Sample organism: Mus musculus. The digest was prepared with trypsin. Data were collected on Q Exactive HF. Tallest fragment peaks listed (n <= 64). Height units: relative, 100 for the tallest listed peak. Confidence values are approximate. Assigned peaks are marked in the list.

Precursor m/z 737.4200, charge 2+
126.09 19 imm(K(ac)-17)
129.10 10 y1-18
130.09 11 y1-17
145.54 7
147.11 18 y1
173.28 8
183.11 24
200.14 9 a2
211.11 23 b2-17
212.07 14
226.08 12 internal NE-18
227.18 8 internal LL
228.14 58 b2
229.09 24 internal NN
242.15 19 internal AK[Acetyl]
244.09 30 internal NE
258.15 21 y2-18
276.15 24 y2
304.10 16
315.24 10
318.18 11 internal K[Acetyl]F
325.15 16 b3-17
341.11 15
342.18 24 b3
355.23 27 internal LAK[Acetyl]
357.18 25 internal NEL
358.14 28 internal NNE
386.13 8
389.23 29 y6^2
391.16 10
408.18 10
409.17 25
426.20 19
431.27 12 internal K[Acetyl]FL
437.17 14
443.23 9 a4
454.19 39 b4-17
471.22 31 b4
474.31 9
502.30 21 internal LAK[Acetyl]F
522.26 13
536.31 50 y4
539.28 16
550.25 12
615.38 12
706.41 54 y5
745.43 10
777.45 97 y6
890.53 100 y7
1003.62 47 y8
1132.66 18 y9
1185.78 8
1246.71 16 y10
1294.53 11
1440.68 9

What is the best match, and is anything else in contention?
LNNELLAK[Acetyl]FLEK - 99%

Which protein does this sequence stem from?
Alpha-1-antiproteinase (SERPINA1, P34955, Bos taurus), residues 289 to 300.